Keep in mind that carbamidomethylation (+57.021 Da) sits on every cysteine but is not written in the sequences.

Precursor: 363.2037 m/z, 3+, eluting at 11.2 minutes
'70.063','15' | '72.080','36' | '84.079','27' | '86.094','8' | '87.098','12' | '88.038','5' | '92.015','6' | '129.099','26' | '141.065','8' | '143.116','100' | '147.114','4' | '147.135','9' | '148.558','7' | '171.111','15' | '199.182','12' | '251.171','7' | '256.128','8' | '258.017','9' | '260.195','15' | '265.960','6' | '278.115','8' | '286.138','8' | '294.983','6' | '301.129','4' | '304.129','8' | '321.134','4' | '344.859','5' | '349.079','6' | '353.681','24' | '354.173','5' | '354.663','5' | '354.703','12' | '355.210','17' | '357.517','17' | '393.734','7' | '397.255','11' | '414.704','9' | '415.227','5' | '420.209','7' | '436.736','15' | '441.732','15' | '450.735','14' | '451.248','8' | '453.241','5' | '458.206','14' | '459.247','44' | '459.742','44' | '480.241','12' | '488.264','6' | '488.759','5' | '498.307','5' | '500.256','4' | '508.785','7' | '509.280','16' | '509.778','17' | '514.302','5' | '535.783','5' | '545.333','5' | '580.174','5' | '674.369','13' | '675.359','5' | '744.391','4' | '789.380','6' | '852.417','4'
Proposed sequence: AVDKNYHLK
Probability: 0.99
Modified residues: none; Chemical formula: C49H78N14O14; Theoretical neutral mass: 1086.5822 Da; Error: +6.5 ppm; Share of listed intensity explained: 38%; Bond coverage: 7 of 8; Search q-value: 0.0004; Protein match: ERBB-3 BINDING PROTEIN 1 (L484_012024, W9R290); Residues the ladder does not order: N5-Y6
Fragment matches: imm V = 72.080, imm L/I = 86.094, imm D = 88.038, a2 = 143.116, y1 = 147.114, b2 = 171.111, b5-NH3^2 = 256.128, y2 = 260.195, b3 = 286.138, y3 = 397.255, b7^2 = 414.704, y7-NH3^2 = 450.735, y7^2 = 459.247, y8^2 = 508.785, y5 = 674.369

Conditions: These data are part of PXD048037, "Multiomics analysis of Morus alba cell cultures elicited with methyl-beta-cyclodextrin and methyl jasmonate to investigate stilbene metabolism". Sample source (organism): Morus alba. Sample conditions: material: suspension culture cells; extract: total protein, phenol extraction, tryptic digest; time: 24 h. Proteolytic enzyme: trypsin. Run on 6550 iFunnel Q-TOF LC/MS, fragmented with CID.